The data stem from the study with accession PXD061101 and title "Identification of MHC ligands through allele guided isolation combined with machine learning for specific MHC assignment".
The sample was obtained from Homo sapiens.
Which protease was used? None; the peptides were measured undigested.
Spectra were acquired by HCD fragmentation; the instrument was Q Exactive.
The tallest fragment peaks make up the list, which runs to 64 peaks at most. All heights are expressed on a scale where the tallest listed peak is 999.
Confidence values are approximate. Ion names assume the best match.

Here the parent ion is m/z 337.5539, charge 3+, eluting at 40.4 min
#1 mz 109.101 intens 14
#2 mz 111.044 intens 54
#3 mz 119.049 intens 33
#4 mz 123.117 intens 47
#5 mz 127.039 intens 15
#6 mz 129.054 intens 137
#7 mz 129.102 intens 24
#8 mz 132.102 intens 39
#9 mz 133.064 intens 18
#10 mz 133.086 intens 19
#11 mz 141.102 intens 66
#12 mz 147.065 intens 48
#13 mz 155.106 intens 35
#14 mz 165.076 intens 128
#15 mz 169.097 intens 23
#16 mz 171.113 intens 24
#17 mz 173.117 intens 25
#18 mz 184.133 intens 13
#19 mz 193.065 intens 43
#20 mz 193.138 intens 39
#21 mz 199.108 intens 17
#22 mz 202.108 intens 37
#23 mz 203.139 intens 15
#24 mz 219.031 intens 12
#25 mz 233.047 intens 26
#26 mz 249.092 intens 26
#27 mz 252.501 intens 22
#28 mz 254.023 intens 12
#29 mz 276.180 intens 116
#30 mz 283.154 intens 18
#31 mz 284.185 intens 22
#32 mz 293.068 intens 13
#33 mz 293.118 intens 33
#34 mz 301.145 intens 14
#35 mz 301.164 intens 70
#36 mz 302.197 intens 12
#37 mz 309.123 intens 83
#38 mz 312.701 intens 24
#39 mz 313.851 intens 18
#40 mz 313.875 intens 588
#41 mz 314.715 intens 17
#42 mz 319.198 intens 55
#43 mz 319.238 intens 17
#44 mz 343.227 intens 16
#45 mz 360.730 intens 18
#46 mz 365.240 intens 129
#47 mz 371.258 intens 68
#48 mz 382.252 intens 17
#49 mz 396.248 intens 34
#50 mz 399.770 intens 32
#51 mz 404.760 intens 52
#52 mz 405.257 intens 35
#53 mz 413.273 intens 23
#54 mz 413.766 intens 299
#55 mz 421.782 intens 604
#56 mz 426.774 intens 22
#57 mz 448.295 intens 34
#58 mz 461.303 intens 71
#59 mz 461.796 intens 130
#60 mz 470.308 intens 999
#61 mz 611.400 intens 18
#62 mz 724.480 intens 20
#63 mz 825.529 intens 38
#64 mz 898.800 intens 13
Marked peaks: 132.102: y1+, 141.102: a2+, 169.097: b2+, 171.113: PT-CO internal, 199.108: PT internal, 203.139: y2+, 313.875: y8+++, 314.715: y5++, 371.258: y6++, 396.248: b7-NH3++, 404.760: b7++, 413.273: y7-NH3++, 421.782: y7++, 461.303: y8-H2O++, 461.796: y8-NH3++, 470.308: y8++, 611.400: y5-NH3+, 724.480: y6-NH3+, 825.529: y7-NH3+
Assignment: APTLRRLAL
Reliability: 0.99
Also possible: none found
Modifications: none
Molecular formula: C45H83N15O11
Calculated mass: 1009.6396 Da
Precursor error: +0.2 ppm
Bond coverage: 6 of 8
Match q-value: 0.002
Protein's organism: Homo sapiens
Neutral mass: 1009.640 Da
Order not shown by the fragments: R5-L7